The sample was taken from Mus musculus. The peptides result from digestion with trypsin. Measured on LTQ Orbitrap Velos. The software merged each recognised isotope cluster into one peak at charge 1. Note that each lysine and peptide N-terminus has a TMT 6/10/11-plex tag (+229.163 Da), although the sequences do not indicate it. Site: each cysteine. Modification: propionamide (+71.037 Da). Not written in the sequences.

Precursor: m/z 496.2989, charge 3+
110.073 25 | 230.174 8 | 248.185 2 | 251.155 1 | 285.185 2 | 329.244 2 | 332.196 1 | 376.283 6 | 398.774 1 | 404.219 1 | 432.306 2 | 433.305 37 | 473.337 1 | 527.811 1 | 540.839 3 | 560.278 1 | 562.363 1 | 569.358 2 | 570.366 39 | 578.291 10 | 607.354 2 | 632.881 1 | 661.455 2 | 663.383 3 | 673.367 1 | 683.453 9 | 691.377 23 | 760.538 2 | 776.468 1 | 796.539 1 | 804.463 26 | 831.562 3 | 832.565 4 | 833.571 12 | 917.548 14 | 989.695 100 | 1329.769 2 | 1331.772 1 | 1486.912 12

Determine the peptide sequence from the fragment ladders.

A precursor at m/z 496.2989 with charge 3+ means a neutral mass of 1485.875 Da.

Start at 19.018 (water plus a proton) and follow the y series from the C-terminus:
y1 376.283: +357.265 = K(+229.16)
y2 433.305: +57.022 = G
y3 570.366: +137.061 = H
y4 683.453: +113.087 = L/I
y5 796.539: +113.086 = L/I
The last y ion falls 690.34 short of MH+, which corresponds to a gap, not read here

b series (read from the N-terminus; start 1.007, a proton):
b(n) 578.291: +577.284 = a gap, not read here
b(n) 691.377: +113.086 = L/I
b(n) 804.463: +113.086 = L/I
b(n) 917.548: +113.085 = L/I
Subtract the last b ion from the whole peptide (MH+, less water): 551.32 = a gap, not read here

These singly charged ions give only part of the sequence: <gap 577.284>LLLHGK. Any L could be I.

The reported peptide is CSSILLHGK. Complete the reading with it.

Gap 577.284 -> (+229.16)-C(+71.04)SS (577.273)
The whole peptide comes to 1485.874 Da, against 1485.875 measured.

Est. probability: 99%
Ions assigned:
mz,ion
110.073,immonium H
230.174,tag ion
251.155,int LH
376.283,y1+
398.774,y5++
433.305,y2+
527.811,b7++
560.278,b3-H2O+
570.366,y3+
578.291,b3+
663.383,a4+
673.367,b4-H2O+
683.453,y4+
691.377,b4+
776.468,a5+
796.539,y5+
804.463,b5+
917.548,b6+
1486.912,p+